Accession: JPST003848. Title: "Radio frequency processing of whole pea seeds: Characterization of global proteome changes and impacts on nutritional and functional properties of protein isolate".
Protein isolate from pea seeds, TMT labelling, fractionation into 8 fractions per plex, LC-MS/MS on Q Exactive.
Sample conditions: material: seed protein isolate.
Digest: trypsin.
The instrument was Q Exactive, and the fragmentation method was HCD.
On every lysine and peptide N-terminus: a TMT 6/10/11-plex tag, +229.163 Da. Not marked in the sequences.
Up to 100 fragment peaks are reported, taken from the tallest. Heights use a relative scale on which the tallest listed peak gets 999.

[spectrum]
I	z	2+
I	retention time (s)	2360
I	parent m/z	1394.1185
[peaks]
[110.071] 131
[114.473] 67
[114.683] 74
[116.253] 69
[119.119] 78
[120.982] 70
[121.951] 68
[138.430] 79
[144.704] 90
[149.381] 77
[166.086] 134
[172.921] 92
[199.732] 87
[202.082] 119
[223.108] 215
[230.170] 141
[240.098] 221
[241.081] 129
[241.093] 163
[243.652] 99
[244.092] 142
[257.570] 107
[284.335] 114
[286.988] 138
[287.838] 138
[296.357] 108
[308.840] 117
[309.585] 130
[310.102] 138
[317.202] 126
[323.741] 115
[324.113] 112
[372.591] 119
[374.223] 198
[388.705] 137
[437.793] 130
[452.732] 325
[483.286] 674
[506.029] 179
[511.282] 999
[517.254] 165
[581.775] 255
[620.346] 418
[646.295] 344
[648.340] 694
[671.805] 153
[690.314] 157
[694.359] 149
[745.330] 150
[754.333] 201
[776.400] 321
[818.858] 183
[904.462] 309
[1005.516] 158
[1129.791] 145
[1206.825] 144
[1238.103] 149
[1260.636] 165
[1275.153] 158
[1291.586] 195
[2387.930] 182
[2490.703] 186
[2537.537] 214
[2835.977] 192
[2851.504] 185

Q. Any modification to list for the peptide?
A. No, none to report.

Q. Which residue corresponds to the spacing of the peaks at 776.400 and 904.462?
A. Gap 128.062: glutamine (Q), residue mass 128.059.

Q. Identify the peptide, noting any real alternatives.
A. SGHHQQEEESEEQNEGNSVLSGF [confident]

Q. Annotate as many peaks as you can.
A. y1 (166.09), y2 (223.11), b1 (317.20), b2 (374.22), b3 (511.28), b4 (648.34), b5 (776.40), b6 (904.46), b9 (1291.59), b11^2 (754.33), b12^2 (818.86), b11-H2O^2 (745.33), a3 (483.29), a4 (620.35), Imm-H (110.07), intact tag (230.17)